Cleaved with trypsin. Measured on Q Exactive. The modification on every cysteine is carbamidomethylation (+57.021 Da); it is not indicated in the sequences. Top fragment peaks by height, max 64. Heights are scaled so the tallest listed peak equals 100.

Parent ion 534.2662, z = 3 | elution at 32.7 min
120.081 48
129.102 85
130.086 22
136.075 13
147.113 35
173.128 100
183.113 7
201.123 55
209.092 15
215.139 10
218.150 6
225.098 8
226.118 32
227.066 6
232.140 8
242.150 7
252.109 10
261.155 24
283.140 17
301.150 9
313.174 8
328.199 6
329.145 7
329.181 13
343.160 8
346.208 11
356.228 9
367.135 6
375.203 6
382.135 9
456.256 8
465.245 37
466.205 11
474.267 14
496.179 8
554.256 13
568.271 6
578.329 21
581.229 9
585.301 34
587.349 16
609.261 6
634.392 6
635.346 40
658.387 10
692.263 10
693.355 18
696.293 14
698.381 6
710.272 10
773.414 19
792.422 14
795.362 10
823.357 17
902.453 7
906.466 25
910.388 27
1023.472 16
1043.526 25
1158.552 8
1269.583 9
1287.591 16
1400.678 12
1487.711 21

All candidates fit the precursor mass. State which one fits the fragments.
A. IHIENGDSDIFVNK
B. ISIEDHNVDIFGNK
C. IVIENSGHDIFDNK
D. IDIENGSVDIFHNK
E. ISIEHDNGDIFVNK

B, sequence ISIEDHNVDIFGNK.

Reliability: high, 90%
Ions assigned:
mz,ion
147.113,y1
261.155,y2
465.245,y4
578.329,y5
693.355,y6
792.422,y7
906.466,y8
1043.526,y9
1158.552,y10
1287.591,y11
1400.678,y12
1487.711,y13
201.123,b2
1023.472,b9
129.102,y1-H2O
130.086,y1-NH3
301.150,y3-NH3
1269.583,y11-H2O
183.113,b2-H2O
173.128,a2
252.109,int. HN
329.145,int. NVD
367.135,int. DHN
382.135,int. EDH
466.205,int. DHNV
496.179,int. EDHN
120.081,immonium F